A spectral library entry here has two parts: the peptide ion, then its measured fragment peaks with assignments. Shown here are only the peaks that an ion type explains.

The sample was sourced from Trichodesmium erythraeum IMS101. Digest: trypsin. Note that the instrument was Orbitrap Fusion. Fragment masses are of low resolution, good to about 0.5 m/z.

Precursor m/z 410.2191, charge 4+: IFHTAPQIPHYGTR
136.14;8 <imm. Y>
175.18;22 <y(1)>
317.13;14 <y(5)^2>
333.11;8 <y(3)>
365.66;16 <y(6)^2>
398.20;10 <b(3) or b(7)^2>
479.17;7 <y(4)-17>
496.18;34 <y(4)>
497.25;8 <y(4) M+1>
499.19;7 <b(4)>
503.31;26 <b(9)^2>
616.28;100 <y(5)-17>
617.30;15 <y(5)-17 M+1>
633.32;15 <y(5)>
667.39;9 <b(6)>
730.32;72 <y(6)>
731.32;45 <y(6) M+1>
843.42;7 <y(7)>
Match confidence: 99%

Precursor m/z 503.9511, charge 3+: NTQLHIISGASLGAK
147.12;13 <y(1)>
201.09;16 <y(2)-17>
258.08;17 <y(3)-17>
275.19;34 <y(3)>
371.14;13 <y(4)-17>
388.15;24 <y(4)>
459.18;15 <y(10)^2>
475.23;36 <y(5)>
518.16;14 <b(10)^2 or y(11)-18^2>
527.26;26 <y(11)^2>
546.28;17 <y(6)>
576.27;16 <b(5)-18>
577.25;36 <b(5)-17>
603.29;39 <y(7)>
673.28;14 <b(14)-18^2 or y(8)-17>
682.37;18 <b(14)^2>
690.31;100 <y(8)>
691.31;59 <y(8) M+1>
707.27;22 <b(6)>
803.42;59 <y(9)>
804.43;18 <y(9) M+1>
916.49;28 <y(10)>
1053.57;15 <y(11)>
Match confidence: 99%

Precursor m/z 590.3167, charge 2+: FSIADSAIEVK
147.08;13 <y(1)>
207.12;37 <a(2)>
217.11;9 <b(2)-18>
235.07;28 <b(2)>
246.14;16 <y(2)>
330.16;19 <b(3)-18>
357.22;20 <y(3)-18>
375.20;18 <y(3)>
401.19;11 <b(4)-18>
488.27;17 <y(4)>
516.19;14 <b(5)-18>
559.31;12 <y(5)>
646.33;26 <y(6)>
647.32;10 <y(6) M+1>
761.41;40 <y(7)>
762.35;22 <y(7) M+1>
814.44;6 <y(8)-18>
832.38;100 <y(8)>
833.43;38 <y(8) M+1>
945.39;20 <y(9)>
946.44;12 <y(9) M+1>
1032.48;14 <y(10)>
Match confidence: 99%

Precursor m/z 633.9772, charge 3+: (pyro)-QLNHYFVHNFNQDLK
129.04;87 <y(1)-18>
136.08;51 <imm. Y>
147.09;45 <y(1)>
197.08;21 <a(2)>
242.15;70 <y(2)-18>
260.20;45 <y(2)>
357.17;23 <y(3)-18>
476.21;48 <b(4)>
508.23;33 <y(8)^2>
511.63;27 <b(8)^2>
568.70;48 <b(9)^2>
597.29;20 <y(14)^3>
617.27;28 <y(5)>
622.27;32 <b(5)-17 or y(10)-18^2>
639.29;64 <b(5)>
642.28;24 <b(10)^2>
713.34;23 <y(11)^2>
786.27;100 <b(6)>
787.34;38 <b(6) M+1>
878.37;27 <y(7)>
885.42;80 <b(7)>
Match confidence: 99%

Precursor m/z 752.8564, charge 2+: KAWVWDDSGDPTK
129.09;65 <y(1)-18>
147.05;44 <y(1)>
248.09;25 <y(2)>
345.14;100 <y(3)>
386.12;37 <b(3)>
468.18;31 <b(4)-17>
604.24;79 <y(6)>
605.12;42 <y(6) M+1>
629.40;28 <b(11)^2>
654.21;26 <b(5)-17>
719.27;86 <y(7)>
720.34;39 <y(7) M+1>
834.28;39 <y(8)>
1020.37;71 <y(9)>
1119.44;33 <y(10)>
Match confidence: 99%